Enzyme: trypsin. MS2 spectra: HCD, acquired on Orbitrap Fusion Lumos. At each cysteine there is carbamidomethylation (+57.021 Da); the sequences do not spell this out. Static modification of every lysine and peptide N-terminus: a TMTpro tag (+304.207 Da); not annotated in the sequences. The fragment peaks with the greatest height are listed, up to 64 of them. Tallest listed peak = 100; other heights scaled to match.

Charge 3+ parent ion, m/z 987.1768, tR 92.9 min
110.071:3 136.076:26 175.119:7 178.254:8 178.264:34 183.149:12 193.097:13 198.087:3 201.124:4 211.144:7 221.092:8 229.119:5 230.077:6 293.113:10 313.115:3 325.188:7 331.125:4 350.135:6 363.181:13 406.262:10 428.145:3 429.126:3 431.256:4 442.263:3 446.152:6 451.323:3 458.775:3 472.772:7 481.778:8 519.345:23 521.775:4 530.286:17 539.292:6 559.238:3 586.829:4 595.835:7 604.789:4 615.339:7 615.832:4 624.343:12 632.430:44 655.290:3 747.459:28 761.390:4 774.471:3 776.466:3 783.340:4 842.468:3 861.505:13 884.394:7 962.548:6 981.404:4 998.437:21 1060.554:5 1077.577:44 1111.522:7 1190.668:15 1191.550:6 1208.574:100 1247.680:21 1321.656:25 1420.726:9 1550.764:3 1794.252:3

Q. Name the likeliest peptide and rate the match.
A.
1. TIIDNTDLGYEVLPINTQYEGMR (99%)

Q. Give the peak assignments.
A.
| m/z | ion |
|---|---|
| 1208.574 | y10 |
| 632.430 | b3 |
| 1077.577 | b7 |
| 747.459 | b4 |
| 136.076 | Imm-Y |
| 1321.656 | y11 |
| 519.345 | b2 |
| 998.437 | y8 |
| 1247.680 | b9 |
| 1190.668 | b8 |
| 363.181 | y3 |
| 193.097 | internal GY-CO |
| 861.505 | b5 |
| 183.149 | internal LP-CO |
| 406.262 | b1 |
| 293.113 | internal YE |
| 1420.726 | y12 |
| 221.092 | internal GY |
| 1111.522 | y9 |
| 884.394 | y7 |
| 325.188 | internal PIN |
| 211.144 | internal LP |
| 175.119 | y1 |
| 1191.550 | y10-NH3 |
| 962.548 | b6 |
| 350.135 | internal GYE |
| 446.152 | internal DNTD |
| 230.077 | internal DN |
| 229.119 | internal ID |
| 1060.554 | b7-NH3 |
| 331.125 | internal DNT |
| 783.340 | y6 |
| 201.124 | internal ID-CO |
| 604.789 | y10++ |
| 981.404 | y8-NH3 |
| 655.290 | y5 |
| 313.115 | internal DNT-H2O |

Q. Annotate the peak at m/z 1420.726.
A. Identity of m/z 1420.726: y12 - the last 12 residues (VLPINTQYEGMR), charge 1+.